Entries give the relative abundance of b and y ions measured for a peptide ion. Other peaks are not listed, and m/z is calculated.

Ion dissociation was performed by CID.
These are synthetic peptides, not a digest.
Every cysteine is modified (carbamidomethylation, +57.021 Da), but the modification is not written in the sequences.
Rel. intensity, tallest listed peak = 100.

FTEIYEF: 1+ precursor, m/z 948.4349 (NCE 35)
```text
295.129, 1 [y2+]
378.166, 10 [b3+]
458.192, 7 [y3+]
491.250, 26 [b4+]
571.276, 6 [y4+]
654.313, 37 [b5+]
700.319, 5 [y5+]
783.356, 100 [b6+]
```

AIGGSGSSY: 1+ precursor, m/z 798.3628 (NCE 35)
```text
269.113, 2 [y2+]
356.145, 2 [y3+]
386.203, 6 [b5+]
413.167, 2 [y4+]
443.225, 9 [b6+]
500.199, 11 [y5+]
530.257, 17 [b7+]
557.220, 15 [y6+]
614.242, 100 [y7+]
617.289, 19 [b8+]
727.326, 5 [y8+]
```

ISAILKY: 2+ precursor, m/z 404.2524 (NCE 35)
```text
182.081, 31 [y1+]
201.123, 40 [b2+]
272.160, 6 [b3+]
304.194, 2 [y5++]
310.176, 9 [y2+]
313.715, 4 [b6++]
347.710, 2 [y6++]
385.245, 16 [b4+]
423.260, 27 [y3+]
498.329, 18 [b5+]
536.344, 21 [y4+]
607.381, 100 [y5+]
626.424, 32 [b6+]
694.413, 41 [y6+]
```

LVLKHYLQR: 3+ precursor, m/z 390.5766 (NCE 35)
```text
213.160, 8 [b2+]
290.166, 5 [y4++]
303.178, 4 [y2+]
358.696, 8 [y5++]
377.734, 1 [b6++]
416.262, 4 [y3+]
422.743, 5 [y6++]
434.276, 1 [b7++]
479.285, 100 [y7++]
528.819, 24 [y8++]
579.325, 4 [y4+]
591.398, 1 [b5+]
716.384, 8 [y5+]
```

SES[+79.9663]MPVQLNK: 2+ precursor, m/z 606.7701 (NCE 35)
```text
217.082, 10 [b2+]
261.156, 8 [y2+]
349.713, 4 [y6++]
374.240, 13 [y3+]
384.080, 5 [b3+]
415.234, 2 [y7++]
498.733, 2 [y8++]
502.298, 15 [y4+]
515.121, 2 [b4+]
563.254, 3 [y9++]
601.367, 1 [y5+]
698.420, 100 [y6+]
711.242, 4 [b6+]
829.460, 9 [y7+]
839.300, 2 [b7+]
952.385, 2 [b8+]
996.458, 15 [y8+]
1066.427, 3 [b9+]
```

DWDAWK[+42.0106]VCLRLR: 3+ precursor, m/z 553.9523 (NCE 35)
```text
302.114, 12 [b2+]
359.213, 2 [y5++]
408.747, 5 [y6++]
417.140, 6 [b3+]
488.178, 5 [b4+]
493.800, 12 [y7++]
586.840, 26 [y8++]
622.358, 20 [y9++]
674.257, 3 [b5+]
679.872, 100 [y10++]
844.362, 1 [b6+]
```

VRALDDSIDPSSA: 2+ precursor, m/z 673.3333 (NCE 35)
```text
264.119, 2 [y3+]
335.680, 1 [b6++]
361.172, 43 [y4+]
440.298, 5 [b4+]
476.199, 22 [y5+]
493.251, 2 [b9++]
541.777, 7 [b10++]
555.325, 8 [b5+]
585.293, 9 [b11++]
589.283, 3 [y6+]
623.799, 6 [y12++]
628.810, 57 [b12++]
757.384, 3 [b7+]
791.342, 4 [y8+]
870.468, 35 [b8+]
906.369, 4 [y9+]
985.495, 100 [b9+]
1019.453, 4 [y10+]
1082.548, 2 [b10+]
1090.490, 2 [y11+]
1169.580, 6 [b11+]
```

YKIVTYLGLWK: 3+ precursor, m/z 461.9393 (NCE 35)
```text
252.152, 3 [y4++]
292.166, 2 [b2+]
303.186, 5 [b5++]
308.694, 23 [y5++]
333.192, 4 [y2+]
384.718, 14 [b6++]
390.226, 14 [y6++]
405.250, 2 [b3+]
441.260, 51 [b7++]
446.276, 9 [y3+]
469.771, 2 [b8++]
503.298, 100 [y4+]
504.318, 30 [b4+]
526.313, 3 [b9++]
605.366, 8 [b5+]
610.874, 1 [y10++]
616.382, 23 [y5+]
619.353, 2 [b10++]
768.429, 23 [b6+]
779.445, 7 [y6+]
881.513, 2 [b7+]
```

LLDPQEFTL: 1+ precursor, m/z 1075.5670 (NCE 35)
```text
567.314, 4 [b5+]
696.356, 25 [b6+]
734.372, 58 [y6+]
843.425, 100 [b7+]
849.399, 21 [y7+]
944.472, 83 [b8+]
962.483, 3 [y8+]
```

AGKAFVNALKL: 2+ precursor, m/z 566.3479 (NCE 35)
```text
257.161, 8 [b3+]
260.197, 24 [y2+]
328.198, 22 [b4+]
329.218, 4 [y6++]
344.692, 1 [b7++]
373.281, 5 [y3+]
380.211, 4 [b8++]
402.753, 1 [y7++]
436.753, 4 [b9++]
438.271, 1 [y8++]
444.318, 8 [y4+]
475.266, 20 [b5+]
500.801, 14 [b10++]
502.319, 24 [y9++]
530.829, 21 [y10++]
558.361, 39 [y5+]
574.335, 13 [b6+]
657.429, 23 [y6+]
688.378, 8 [b7+]
759.415, 18 [b8+]
804.498, 53 [y7+]
872.499, 100 [b9+]
875.535, 51 [y8+]
1000.594, 3 [b10+]
1003.630, 1 [y9+]
```